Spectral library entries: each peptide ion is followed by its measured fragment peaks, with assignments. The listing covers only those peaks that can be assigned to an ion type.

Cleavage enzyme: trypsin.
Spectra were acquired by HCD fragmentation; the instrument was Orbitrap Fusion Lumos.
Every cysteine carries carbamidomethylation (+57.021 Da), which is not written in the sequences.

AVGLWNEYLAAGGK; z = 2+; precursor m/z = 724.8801
129.103 43 y1-H2O
130.087 16 y1-NH3
136.076 100 immonium Y
143.118 44 a2
147.113 29 y1
159.092 27 immonium W
171.113 20 b2
187.108 19 y2-NH3
228.135 40 b3
261.158 15 y3
332.195 14 y4
403.231 15 y5
679.378 13 y7
922.469 21 y9
1108.543 18 y10
Est. probability: 0.99

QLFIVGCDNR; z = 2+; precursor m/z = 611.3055
86.097 100 immonium L/I
120.081 71 immonium F
175.120 49 y1
214.156 46 a2
242.151 31 b2
289.163 29 y2
389.220 25 b3
602.304 41 p-H2O 2+
621.243 84 y5
720.312 74 y6
833.397 34 y7
980.465 49 y8
Est. probability: 0.99